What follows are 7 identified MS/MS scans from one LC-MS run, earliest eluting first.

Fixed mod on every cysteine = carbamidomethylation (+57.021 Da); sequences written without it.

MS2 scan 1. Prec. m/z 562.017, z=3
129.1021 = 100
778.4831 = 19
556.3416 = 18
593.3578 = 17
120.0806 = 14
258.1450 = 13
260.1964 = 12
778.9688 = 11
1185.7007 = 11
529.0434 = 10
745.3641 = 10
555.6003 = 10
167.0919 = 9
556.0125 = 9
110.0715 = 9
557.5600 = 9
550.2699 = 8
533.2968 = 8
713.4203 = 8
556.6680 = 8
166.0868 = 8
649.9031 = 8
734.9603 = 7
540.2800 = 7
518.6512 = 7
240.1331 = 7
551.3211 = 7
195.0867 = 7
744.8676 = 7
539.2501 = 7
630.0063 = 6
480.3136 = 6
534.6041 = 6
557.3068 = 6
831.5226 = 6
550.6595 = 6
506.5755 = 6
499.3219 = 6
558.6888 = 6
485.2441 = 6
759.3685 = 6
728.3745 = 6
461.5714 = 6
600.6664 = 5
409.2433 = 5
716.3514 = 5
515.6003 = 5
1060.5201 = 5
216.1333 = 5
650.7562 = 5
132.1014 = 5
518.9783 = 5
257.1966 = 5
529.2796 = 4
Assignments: 132.1014 is y1 +L | 260.1964 is y2 +K | 831.5226 is y7 | 480.3136 is y8++ +K | 1185.7007 is y10 +PE | 593.3578 is y10++ | 649.9031 is y11++ +I | 734.9603 is y13++ +AV | 216.1333 is b2 +KS | 499.3219 is b5 +AVI | 556.0125 is parent-H2O+++ | 556.3416 is parent-NH3+++ | 240.1331 is int(SAV-H2O) | 258.1450 is int(SAV)
Sequence: KSAVIPEKKDTVKKL
Confidence in the match: 0.99
Modifications: none
Elemental formula: C76H138N20O22
Monoisotopic mass: 1683.0295 Da
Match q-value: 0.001

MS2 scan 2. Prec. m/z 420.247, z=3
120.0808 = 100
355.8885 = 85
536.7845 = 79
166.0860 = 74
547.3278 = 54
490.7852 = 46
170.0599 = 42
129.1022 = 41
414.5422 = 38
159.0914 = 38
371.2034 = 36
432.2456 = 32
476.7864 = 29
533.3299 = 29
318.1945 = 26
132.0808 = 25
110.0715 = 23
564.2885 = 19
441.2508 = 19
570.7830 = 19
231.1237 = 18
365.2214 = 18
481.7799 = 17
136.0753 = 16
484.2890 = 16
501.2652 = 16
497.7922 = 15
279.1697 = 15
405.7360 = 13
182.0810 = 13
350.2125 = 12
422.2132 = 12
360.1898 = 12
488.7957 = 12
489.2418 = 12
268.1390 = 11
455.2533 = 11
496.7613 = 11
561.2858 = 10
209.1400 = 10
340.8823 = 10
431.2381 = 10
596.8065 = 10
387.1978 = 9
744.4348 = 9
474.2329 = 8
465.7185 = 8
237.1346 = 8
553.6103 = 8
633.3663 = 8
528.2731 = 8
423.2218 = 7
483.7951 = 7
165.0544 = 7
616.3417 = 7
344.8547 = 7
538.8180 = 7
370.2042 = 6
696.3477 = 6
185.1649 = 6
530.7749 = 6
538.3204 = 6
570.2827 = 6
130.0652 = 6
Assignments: 166.0860 is y1 +F | 279.1697 is y2 +L | 387.1978 is b3 +TRE | 616.3417 is b5 +TK | 744.4348 is b6 +K | 441.2508 is b7++ +H | 490.7852 is b8++ +V | 547.3278 is b9++ +L | 432.2456 is b7-H2O++ | 481.7799 is b8-H2O++ | 538.3204 is b9-H2O++ | 538.8180 is b9-NH3++ | 110.0715 is immonium H | 120.0808 is immonium F
Sequence: TRETKKHVLF
Confidence in the match: 0.99
Modifications: none
Elemental formula: C57H95N17O15
Monoisotopic mass: 1257.7194 Da
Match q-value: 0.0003

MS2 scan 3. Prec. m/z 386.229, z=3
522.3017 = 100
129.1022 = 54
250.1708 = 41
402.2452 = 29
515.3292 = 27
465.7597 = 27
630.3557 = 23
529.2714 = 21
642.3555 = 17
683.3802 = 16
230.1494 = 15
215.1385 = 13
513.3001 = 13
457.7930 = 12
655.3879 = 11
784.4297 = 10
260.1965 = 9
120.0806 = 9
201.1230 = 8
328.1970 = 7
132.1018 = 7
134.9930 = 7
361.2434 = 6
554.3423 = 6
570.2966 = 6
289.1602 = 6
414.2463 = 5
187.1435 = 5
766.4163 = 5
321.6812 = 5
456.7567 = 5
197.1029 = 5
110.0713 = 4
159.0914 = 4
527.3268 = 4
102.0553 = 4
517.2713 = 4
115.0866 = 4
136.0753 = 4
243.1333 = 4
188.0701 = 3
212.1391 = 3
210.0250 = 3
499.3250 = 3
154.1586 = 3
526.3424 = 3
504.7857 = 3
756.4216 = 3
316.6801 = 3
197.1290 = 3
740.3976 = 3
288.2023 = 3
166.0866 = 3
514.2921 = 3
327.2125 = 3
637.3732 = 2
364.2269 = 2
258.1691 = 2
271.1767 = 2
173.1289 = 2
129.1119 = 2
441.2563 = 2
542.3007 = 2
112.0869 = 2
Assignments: 132.1018 is y1 +L | 288.2023 is y2 +R | 402.2452 is y3 +N | 515.3292 is y4 +L | 258.1691 is y4++ | 630.3557 is y5 +D | 522.3017 is y9++ | 327.2125 is b3 +LGR | 414.2463 is b4 +S | 527.3268 is b5 +I | 642.3555 is b6 +D | 321.6812 is b6++ | 513.3001 is b9++ +LNR | 271.1767 is y2-NH3 | 504.7857 is b9-NH3++ | 112.0869 is immonium R-NH3 | 129.1119 is immonium R
Sequence: LGRSIDLNRL
Confidence in the match: 0.90
Modifications: none
Elemental formula: C49H89N17O15
Monoisotopic mass: 1155.6724 Da
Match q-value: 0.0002

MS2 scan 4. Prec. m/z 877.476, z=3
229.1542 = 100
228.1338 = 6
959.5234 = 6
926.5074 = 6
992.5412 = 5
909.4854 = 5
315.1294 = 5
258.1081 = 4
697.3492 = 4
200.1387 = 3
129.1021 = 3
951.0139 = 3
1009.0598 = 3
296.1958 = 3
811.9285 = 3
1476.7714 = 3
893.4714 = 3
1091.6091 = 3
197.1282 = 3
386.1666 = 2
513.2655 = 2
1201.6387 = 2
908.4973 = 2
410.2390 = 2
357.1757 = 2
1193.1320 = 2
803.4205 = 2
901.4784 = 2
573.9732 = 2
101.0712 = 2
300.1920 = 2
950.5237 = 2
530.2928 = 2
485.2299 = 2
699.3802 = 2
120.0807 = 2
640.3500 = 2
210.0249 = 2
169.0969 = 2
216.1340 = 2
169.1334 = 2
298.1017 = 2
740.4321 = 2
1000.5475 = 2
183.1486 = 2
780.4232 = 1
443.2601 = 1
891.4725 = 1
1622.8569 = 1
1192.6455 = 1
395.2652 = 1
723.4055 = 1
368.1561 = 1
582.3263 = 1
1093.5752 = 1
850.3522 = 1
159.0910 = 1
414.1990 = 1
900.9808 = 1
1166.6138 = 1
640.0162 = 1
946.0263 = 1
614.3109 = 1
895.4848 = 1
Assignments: 229.1542 is y2 +PL | 300.1920 is y3 +A | 614.3109 is y6 +QEG | 228.1338 is b2 +QV | 443.2601 is b4 +SK | 530.2928 is b5 +S | 740.4321 is b7 +PL | 926.5074 is b8 +W | 1622.8569 is b14 | 811.9285 is b14++ | 959.5234 is b17++ +PVV | 1009.0598 is b18++ +V | 1201.6387 is b22++ | 513.2655 is b5-NH3 | 723.4055 is b7-NH3 | 908.4973 is b8-H2O | 909.4854 is b8-NH3 | 803.4205 is b14-NH3++ | 900.9808 is b16-H2O++ | 901.4784 is b16-NH3++ | 950.5237 is b17-H2O++ | 951.0139 is b17-NH3++ | 1000.5475 is b18-NH3++ | 1193.1320 is b22-NH3++ | 101.0712 is a1 | 200.1387 is a2 | 169.0969 is int(AP) | 169.1334 is int(PV-CO) | 197.1282 is int(PV) | 216.1340 is int(SK) | 258.1081 is int(QE) | 296.1958 is int(PVV) | 315.1294 is int(QEG) | 357.1757 is int(ENL) | 386.1666 is int(QEGA) | 395.2652 is int(PVVV) | 414.1990 is int(VQEG) | 582.3263 is int(PKENL) | 697.3492 is int(PKENLD) | 159.0910 is immonium W
Sequence: QVSKSPLWPKENLDPVVVQEGAPL
Confidence in the match: 0.90
Modifications: none
Elemental formula: C120H192N30O36
Monoisotopic mass: 2629.4116 Da
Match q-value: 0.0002

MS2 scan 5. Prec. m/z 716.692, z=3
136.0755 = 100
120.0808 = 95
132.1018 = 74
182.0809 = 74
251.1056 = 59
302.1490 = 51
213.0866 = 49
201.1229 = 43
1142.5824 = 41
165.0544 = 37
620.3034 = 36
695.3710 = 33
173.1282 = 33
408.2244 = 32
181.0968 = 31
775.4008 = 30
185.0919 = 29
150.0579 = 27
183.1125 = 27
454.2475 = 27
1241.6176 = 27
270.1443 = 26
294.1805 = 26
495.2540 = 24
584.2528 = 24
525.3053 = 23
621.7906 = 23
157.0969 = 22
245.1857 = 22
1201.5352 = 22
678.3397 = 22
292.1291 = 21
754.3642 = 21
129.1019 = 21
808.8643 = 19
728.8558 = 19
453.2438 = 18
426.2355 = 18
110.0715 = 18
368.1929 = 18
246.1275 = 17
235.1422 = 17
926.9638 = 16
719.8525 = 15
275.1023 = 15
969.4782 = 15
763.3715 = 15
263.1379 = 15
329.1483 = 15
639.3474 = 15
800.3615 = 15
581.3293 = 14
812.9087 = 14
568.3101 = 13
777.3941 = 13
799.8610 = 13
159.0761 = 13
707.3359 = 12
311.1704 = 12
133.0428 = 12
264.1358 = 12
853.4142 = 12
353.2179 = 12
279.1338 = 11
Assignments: 132.1018 is y1 +L | 245.1857 is y2 +L | 1241.6176 is y11 | 201.1229 is b2 +VT | 581.3293 is b6 | 695.3710 is b7 +N | 183.1125 is b2-H2O | 270.1443 is b3-H2O | 678.3397 is b7-NH3 | 775.4008 is b8-NH3 | 812.9087 is b16-H2O++ | 173.1282 is a2 | 294.1805 is int(PPV) | 311.1704 is int(PVN) | 408.2244 is int(PPVN) | 620.3034 is int(PPVNPD) | 110.0715 is immonium H | 133.0428 is immonium C(cam)
Sequence: VTSPPVNPDPTTADHLTCLL
Confidence in the match: 0.90
Modifications: only the fixed ones
Elemental formula: C93H150N24O32S
Monoisotopic mass: 2147.0569 Da
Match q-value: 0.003

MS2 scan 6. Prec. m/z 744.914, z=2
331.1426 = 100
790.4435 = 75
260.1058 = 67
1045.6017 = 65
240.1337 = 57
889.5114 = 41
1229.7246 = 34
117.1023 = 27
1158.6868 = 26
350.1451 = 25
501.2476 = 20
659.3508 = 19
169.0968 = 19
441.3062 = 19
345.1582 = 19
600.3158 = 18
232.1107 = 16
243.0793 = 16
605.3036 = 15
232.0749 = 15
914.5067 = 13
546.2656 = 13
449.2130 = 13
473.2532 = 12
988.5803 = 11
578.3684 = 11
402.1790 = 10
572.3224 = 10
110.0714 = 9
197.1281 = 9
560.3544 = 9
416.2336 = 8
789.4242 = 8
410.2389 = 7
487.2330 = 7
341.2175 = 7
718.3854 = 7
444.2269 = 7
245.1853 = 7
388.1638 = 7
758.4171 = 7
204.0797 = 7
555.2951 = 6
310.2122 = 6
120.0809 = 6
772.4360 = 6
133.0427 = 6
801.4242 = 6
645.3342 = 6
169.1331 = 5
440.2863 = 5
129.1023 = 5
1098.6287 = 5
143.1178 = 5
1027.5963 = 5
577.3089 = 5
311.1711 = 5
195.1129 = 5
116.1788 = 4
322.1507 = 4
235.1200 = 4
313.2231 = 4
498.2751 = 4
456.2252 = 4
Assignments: 245.1853 is y2 +LL | 441.3062 is y4 +PV | 578.3684 is y5 +H | 790.4435 is y7 +PD | 889.5114 is y8 +V | 988.5803 is y9 +V | 1045.6017 is y10 +G | 1158.6868 is y11 +L | 1229.7246 is y12 +A | 260.1058 is b2 +VC | 331.1426 is b3 +A | 444.2269 is b4 +L | 501.2476 is b5 +G | 600.3158 is b6 +V | 772.4360 is y7-H2O | 1027.5963 is y10-H2O | 232.1107 is a2 | 416.2336 is a4 | 473.2532 is a5 | 572.3224 is a6 | 169.1331 is int(VP-CO) | 197.1281 is int(VP) | 204.0797 is int(CA-CO) | 232.0749 is int(CA) | 235.1200 is int(HP) | 310.2122 is int(PVL) | 341.2175 is int(ALGV) | 345.1582 is int(CAL) | 350.1451 is int(PDH) | 402.1790 is int(CALG) | 449.2130 is int(VPDH) | 546.2656 is int(PDHPV) | 659.3508 is int(PDHPVL) | 110.0714 is immonium H | 133.0427 is immonium C(cam)
Sequence: VCALGVVPDHPVLL
Confidence in the match: 0.99
Modifications: only the fixed ones
Elemental formula: C68H113N17O18S
Monoisotopic mass: 1487.8170 Da
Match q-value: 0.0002

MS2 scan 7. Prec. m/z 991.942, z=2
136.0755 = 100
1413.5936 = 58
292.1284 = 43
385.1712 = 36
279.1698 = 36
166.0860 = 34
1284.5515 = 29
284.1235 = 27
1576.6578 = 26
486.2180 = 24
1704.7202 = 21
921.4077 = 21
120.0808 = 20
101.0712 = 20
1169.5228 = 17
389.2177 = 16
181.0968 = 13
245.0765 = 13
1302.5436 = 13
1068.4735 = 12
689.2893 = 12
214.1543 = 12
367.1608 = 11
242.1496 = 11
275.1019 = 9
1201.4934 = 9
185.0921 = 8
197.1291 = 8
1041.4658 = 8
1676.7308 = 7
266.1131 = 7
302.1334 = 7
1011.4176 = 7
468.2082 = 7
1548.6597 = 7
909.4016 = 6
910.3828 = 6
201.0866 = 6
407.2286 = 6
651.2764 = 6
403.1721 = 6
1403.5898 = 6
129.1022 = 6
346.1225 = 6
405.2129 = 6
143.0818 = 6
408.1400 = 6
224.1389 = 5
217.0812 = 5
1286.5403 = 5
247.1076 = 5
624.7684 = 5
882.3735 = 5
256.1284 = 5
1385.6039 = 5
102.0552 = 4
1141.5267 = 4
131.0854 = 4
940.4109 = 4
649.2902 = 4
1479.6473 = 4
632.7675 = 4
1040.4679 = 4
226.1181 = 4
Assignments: 166.0860 is y1 +F | 279.1698 is y2 +L | 407.2286 is y3 +Q | 1479.6473 is y11 | 201.0866 is b2 +[Acetyl]-AS | 302.1334 is b3 +T | 921.4077 is b8 | 1068.4735 is b9 +F | 1169.5228 is b10 +T | 1284.5515 is b11 +D | 1413.5936 is b12 +E | 1576.6578 is b13 +Y | 1704.7202 is b14 +Q | 909.4016 is b15++ +L | 389.2177 is y3-H2O | 284.1235 is b3-H2O | 385.1712 is b4-H2O | 486.2180 is b5-H2O | 1141.5267 is a10 | 1385.6039 is a12 | 1548.6597 is a13 | 214.1543 is int(QL-CO) | 217.0812 is int(TD) | 242.1496 is int(QL) | 245.0765 is int(DE) | 292.1284 is int(YQ) | 346.1225 is int(TDE) | 405.2129 is int(YQL) | 408.1400 is int(DEY) | 101.0712 is immonium Q | 102.0552 is immonium E | 120.0808 is immonium F | 136.0755 is immonium Y
Sequence: [Acetyl]-ASTTTCTRFTDEYQLF
Confidence in the match: 0.99
Modifications: acetylation on the N-terminus
Elemental formula: C86H127N21O31S
Monoisotopic mass: 1981.8728 Da
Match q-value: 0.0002

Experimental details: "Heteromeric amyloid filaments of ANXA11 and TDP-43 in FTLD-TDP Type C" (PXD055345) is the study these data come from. In terms of species, the sample is from Homo sapiens. Conditions of this sample: material: prefrontal cortex, sarkosyl-insoluble filament extract; clinical group: FTLD-TDP type C; extract: sarkosyl-insoluble, chymotrypsin digest; fraction: 4. Proteolytic enzyme: chymotrypsin. Which instrument and fragmentation? Q Exactive Plus and HCD.